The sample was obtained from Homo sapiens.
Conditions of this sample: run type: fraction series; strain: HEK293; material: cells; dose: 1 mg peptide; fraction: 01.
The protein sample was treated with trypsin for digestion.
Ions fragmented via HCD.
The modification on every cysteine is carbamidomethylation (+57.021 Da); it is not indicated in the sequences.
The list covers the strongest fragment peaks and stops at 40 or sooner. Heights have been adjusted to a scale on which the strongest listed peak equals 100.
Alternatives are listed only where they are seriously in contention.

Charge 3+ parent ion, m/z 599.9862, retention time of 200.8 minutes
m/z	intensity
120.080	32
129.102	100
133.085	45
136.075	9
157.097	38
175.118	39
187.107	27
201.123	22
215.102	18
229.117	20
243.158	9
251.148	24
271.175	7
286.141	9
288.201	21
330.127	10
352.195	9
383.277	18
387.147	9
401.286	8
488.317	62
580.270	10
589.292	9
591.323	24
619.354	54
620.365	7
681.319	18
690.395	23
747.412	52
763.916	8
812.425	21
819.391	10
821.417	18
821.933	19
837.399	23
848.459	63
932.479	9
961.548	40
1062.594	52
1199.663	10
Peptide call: [+43.0058]-IDDVLHTLTGAMSLLR - 99%
Chemical formula: C77H132N22O25S; Theoretical neutral mass: 1796.9455 Da; Bonds covered: 14 of 15; From protein: Afadin (AFDN, P55196); Location: 759-774; Protein's organism: Homo sapiens; Neutral mass: 1796.937 Da
Fragment assignments:
| m/z | ion |
|---|---|
| 129.102 | a1 |
| 848.459 | y8 |
| 488.317 | y4 |
| 619.354 | y5 |
| 747.412 | y7 |
| 1062.594 | y10 |
| 961.548 | y9 |
| 175.118 | y1 |
| 157.097 | b1 |
| 187.107 | DV-CO internal |
| 591.323 | y11-H2O^2+ |
| 251.148 | LH internal |
| 690.395 | y6 |
| 837.399 | b7 |
| 201.123 | SL internal |
| 288.201 | y2 |
| 812.425 | b15^2+ |
| 215.102 | DV internal |
| 383.277 | y3-H2O |
| 1199.663 | y11 |
| 330.127 | DDV internal |
| 819.391 | b7-H2O |
| 932.479 | b8-H2O |
| 387.147 | b3 |
| 352.195 | LHT internal |
| 763.916 | y14^2+ |
| 401.286 | y3 |
| 271.175 | y2-NH3 |